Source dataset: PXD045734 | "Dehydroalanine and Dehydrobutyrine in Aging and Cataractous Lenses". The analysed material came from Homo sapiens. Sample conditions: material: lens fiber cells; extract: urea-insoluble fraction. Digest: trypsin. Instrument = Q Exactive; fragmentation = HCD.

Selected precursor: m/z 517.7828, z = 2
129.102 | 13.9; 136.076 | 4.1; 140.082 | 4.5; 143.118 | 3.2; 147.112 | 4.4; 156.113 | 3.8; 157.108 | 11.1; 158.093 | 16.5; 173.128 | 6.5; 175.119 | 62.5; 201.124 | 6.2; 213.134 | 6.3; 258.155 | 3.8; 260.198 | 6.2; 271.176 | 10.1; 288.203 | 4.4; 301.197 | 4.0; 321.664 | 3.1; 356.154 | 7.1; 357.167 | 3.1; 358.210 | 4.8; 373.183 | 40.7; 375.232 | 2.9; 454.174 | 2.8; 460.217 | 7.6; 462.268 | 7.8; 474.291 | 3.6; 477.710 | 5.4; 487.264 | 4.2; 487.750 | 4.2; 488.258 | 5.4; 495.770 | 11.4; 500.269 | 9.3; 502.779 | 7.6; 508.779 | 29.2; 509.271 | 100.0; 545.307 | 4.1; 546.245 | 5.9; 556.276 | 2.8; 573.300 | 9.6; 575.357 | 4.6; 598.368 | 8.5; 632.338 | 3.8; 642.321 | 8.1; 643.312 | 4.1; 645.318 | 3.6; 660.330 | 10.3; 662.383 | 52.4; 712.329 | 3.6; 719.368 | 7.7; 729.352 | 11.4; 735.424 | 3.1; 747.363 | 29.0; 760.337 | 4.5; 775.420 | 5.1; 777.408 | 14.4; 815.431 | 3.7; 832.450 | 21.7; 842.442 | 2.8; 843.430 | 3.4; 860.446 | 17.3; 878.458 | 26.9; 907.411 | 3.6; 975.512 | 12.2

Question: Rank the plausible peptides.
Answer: RTDSLSSLR (prob. 0.99)

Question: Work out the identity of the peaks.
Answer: 157.108 is y1-H2O, 158.093 is y1-NH3, 173.128 is internal-SL-CO, 175.119 is y1, 201.124 is internal-SL, 258.155 is b2, 271.176 is y2-NH3, 288.203 is y2, 321.664 is b6-H2O(2+), 356.154 is b3-NH3, 358.210 is y3-NH3, 373.183 is b3, 375.232 is y3, 460.217 is b4, 462.268 is y4, 508.779 is parent-H2O(2+), 509.271 is parent-NH3(2+), 545.307 is a5, 556.276 is b5-NH3, 573.300 is b5, 575.357 is y5, 632.338 is a6, 642.321 is b6-H2O, 660.330 is b6, 662.383 is y6, 719.368 is a7, 729.352 is b7-H2O, 747.363 is b7, 777.408 is y7, 832.450 is a8, 842.442 is b8-H2O, 860.446 is b8, 878.458 is y8